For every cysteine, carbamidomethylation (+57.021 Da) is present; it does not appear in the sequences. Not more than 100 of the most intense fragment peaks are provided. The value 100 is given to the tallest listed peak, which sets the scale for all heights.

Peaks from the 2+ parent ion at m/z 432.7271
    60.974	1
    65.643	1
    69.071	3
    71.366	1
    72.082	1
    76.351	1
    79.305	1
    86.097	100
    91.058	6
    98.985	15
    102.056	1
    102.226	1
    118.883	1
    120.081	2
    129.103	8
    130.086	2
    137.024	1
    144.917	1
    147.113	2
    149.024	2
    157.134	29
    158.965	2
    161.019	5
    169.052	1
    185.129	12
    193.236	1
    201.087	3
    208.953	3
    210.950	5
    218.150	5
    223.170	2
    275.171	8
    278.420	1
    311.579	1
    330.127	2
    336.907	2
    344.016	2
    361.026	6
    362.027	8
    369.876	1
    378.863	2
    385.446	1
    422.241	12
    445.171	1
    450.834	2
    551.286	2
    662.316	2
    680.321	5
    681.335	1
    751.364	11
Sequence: IAEEFGAK
Match confidence: very strong
Other possibilities: none close
Modifications: none
Monoisotopic mass: 863.4389 Da
Precursor error: +0.9 ppm
Share of listed intensity explained: 70%
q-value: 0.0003
Neutral mass: 863.440 Da
Order not fixed by the main ion series: none
Marked peaks: 86.097 imm L/I; 102.056 imm E; 120.081 imm F; 129.103 y1-H2O+; 130.086 y1-NH3+; 147.113 y1+; 157.134 a2+; 185.129 b2+; 201.087 internal AE; 218.150 y2+; 275.171 y3+; 330.127 internal AEE; 422.241 y4+; 551.286 y5+; 662.316 y6-H2O+; 680.321 y6+; 751.364 y7+

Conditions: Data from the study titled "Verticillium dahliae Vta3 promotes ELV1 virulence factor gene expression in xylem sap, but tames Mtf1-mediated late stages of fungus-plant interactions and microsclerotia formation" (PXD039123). organism=Verticillium dahliae JR2. The study examines how the transcription factor Vta3 of the tomato wilt fungus Verticillium dahliae controls virulence genes and the regulator Mtf1. For proteomics, GFP-Trap pull-downs from the wild type, a free-GFP strain and a Vta3-GFP strain tested whether Mtf1 co-purifies with Vta3. Experimental condition: strain: JR2; material: mycelium; medium: potato dextrose medium; time: 5 days growth; extract: GFP-Trap pull-down eluate. Enzymatic digestion was performed using trypsin. Analysis was carried out on Q Exactive HF. Multiply charged fragments may be listed at their singly charged m/z, since the data were charge-deconvoluted.